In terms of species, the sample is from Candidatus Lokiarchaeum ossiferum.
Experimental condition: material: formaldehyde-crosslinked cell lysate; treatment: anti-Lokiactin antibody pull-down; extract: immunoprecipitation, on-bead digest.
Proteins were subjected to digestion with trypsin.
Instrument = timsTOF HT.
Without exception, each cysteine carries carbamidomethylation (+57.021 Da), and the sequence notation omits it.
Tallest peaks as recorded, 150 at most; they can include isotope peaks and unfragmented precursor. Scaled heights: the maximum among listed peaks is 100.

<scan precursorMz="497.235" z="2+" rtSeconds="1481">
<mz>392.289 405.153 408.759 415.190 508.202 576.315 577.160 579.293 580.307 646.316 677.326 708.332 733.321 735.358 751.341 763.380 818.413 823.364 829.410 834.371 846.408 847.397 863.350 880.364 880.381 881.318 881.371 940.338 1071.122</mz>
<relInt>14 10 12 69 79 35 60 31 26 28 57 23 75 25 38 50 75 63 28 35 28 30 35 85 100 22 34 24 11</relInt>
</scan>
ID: LGDEQFER
Estimated confidence: 0.98
Calculated monoisotopic mass: 992.4563 Da; Cleavages seen: 4 of 7; Source protein: Tetratricopeptide repeat protein (NEF87_005049, A0ABY6I265); Protein positions: 346-353; Observed mass: 992.455 Da; Residues the ladder does not order: Q5-R8
Assignments: 880.38: y7 | 415.19: b4 | 823.36: y6 | 863.35: y7-NH3 | 579.29: y4 | 708.33: y5